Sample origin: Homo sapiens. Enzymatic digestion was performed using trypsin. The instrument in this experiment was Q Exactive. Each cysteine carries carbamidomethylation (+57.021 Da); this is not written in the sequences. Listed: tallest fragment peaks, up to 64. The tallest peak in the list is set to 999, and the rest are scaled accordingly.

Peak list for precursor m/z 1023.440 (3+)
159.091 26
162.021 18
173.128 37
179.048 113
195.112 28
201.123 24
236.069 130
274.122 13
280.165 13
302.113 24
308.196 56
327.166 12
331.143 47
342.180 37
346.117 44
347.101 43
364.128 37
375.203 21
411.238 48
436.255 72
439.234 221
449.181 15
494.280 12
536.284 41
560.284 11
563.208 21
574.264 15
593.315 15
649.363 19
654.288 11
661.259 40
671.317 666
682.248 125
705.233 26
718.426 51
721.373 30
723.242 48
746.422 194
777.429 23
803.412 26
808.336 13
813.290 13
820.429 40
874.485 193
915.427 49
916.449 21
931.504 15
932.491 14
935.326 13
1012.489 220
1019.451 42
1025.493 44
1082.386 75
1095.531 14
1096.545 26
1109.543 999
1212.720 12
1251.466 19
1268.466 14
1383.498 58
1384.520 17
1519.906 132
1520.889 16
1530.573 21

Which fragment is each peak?
179.048	y1
236.069	y2
364.128	y3
574.264	y5
671.317	y6
1012.489	y9
1109.543	y10
201.123	b2
563.208	b5
723.242	b6
935.326	b8
1082.386	b9
1268.466	b10
1383.498	b11
1530.573	b12
346.117	y3-H2O
347.101	y3-NH3
654.288	y6-NH3
705.233	b6-H2O
173.128	a2
195.112	int PP
274.122	int CL
302.113	int WD
308.196	int PPI
331.143	int CLG
342.180	int PPF
436.255	int PPIQ
439.234	int PPPF
449.181	int DFW
536.284	int PPPFP
661.259	int PDFWD
159.091	imm W

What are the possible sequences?
- TVSDCCPDFWDFCLGVPPPFPPIQGC (confidence 99%)

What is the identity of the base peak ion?
What appears at m/z 1109.543 is y10, namely the last 10 residues (PPPFPPIQGC), charge 1+.

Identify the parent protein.
Tubulointerstitial nephritis antigen-like (TINAGL1, Q9GZM7), residues 80 to 105.